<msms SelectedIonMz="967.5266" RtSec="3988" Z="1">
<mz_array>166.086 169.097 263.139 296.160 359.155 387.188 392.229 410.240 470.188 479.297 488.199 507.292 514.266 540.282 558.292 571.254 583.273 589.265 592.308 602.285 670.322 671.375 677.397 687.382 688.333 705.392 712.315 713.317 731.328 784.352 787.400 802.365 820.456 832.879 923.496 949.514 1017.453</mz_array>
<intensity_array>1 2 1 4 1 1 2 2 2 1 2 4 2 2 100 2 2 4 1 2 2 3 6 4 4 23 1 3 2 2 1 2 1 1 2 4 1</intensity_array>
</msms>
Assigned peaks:
166.086  y1
263.139  y2
558.292  y5
671.375  y6
410.240  b4
507.292  b5
705.392  b7
540.282  y5-H2O
392.229  b4-H2O
687.382  b7-H2O
479.297  a5
677.397  a7
949.514  precursor-H2O
296.160  PPT internal
Candidate: [Gln->pyro-Glu]-QGKIPPTPF, high, 99%
Molecular formula: C47H70N10O12; Mass error: +1.9 ppm; Bond coverage: 5 of 8; From protein: U1 small nuclear ribonucleoprotein C (SNRPC, P09234); Position in protein: 59-67; Stretches of unproven order: Q1-K3, P6-T7

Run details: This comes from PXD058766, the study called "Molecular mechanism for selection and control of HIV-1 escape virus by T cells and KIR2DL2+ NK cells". Species listed for the study: Homo sapiens and Human immunodeficiency virus 1. Recorded for this sample: strain: CD4.221-C*12:02; material: B lymphoblastoid cells; treatment: HIV-1 NL4-3 PolV472A infection; genotype: virus Pol V472A mutant; time: 3 days post infection; extract: HLA class I peptides (W6/32 immunoprecipitation); fraction: even fraction pool. The peptides were measured without protease digestion. Data acquired on Q Exactive HF.